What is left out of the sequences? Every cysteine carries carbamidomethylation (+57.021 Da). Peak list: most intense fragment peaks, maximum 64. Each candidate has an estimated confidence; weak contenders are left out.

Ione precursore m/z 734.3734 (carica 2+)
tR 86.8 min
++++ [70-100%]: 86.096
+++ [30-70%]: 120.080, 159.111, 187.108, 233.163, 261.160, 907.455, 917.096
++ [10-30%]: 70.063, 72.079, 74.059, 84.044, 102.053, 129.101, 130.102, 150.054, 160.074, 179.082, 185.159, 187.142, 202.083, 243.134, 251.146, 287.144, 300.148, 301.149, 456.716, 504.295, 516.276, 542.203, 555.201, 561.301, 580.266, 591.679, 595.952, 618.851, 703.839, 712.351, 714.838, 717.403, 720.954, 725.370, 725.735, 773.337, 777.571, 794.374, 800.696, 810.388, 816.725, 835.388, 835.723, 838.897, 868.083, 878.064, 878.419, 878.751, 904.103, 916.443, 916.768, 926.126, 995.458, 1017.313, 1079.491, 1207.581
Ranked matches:
* FLSNVLDVEEFR (confidence 0.90)
Modifications: none; Matched intensity: 34%; Backbone bonds with an ion: 4 of 11; From protein: Transcriptional regulator (troR, I3R2U3); Position in protein: 82-93; Organism: Haloferax mediterranei; Observed mass: 1466.732 Da; Stretches of unproven order: F1-L2, S3-V5, D7-V8, E9-R12
Identified fragments: {"86.096": "Imm-L/I", "233.163": "a2", "907.455": "y7", "261.160": "b2", "120.080": "Imm-F", "301.149": "int. SNV", "72.079": "Imm-V", "580.266": "y4", "561.301": "b5", "794.374": "y6", "1207.581": "y10", "725.370": "precursor-18^2", "84.044": "Imm-E-18"}

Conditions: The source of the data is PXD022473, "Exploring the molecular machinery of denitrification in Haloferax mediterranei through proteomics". The sample comes from Haloferax mediterranei ATCC 33500. The sample: strain: R-4 (ATCC 33500); material: membrane fraction (detergent micelles); genotype: wild type; treatment: anaerobic with 50 mM nitrate (denitrifying); time: 6 days anaerobic incubation; medium: 20% salt water with 0.5% yeast extract; extract: Triton X-100 solubilised membrane proteins; method: reversed-phase peptide LC, positive ESI QTOF, Auto MS/MS. Enzyme: trypsin. MS/MS fragmentation: CID.